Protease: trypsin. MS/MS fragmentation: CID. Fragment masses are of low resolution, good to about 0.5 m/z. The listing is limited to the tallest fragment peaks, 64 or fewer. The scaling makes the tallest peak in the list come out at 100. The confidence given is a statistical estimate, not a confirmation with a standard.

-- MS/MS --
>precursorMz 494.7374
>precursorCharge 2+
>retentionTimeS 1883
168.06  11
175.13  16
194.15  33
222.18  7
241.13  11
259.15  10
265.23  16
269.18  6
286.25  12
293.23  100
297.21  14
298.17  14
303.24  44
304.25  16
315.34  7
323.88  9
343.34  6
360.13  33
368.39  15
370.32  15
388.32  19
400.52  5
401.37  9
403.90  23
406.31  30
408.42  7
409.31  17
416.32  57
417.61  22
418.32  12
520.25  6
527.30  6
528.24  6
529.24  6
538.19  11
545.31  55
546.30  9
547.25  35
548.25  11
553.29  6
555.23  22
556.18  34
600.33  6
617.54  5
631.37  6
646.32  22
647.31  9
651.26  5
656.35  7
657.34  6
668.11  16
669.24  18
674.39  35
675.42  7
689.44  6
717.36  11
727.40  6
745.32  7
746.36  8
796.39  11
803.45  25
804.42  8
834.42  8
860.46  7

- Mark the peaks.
  y1 +R (175.13), y2 +Q (303.24), y3 +I (416.32), y4 +E (545.31), y5 +E (674.39), y6 +E (803.45), y7 +G (860.46), y4-H2O (527.30), y4-NH3 (528.24), y5-H2O (656.35), b2-H2O (168.06), b3-H2O (297.21), b3-NH3 (298.17), b5-H2O (555.23), b6-NH3 (669.24), b7-H2O (796.39), y4+i (546.30), y5+i (675.42), y6+i (804.42)

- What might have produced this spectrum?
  {"QGEEEIQR": "99%"}

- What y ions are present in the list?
  y1, y2, y3, y4, y5, y6 and y7.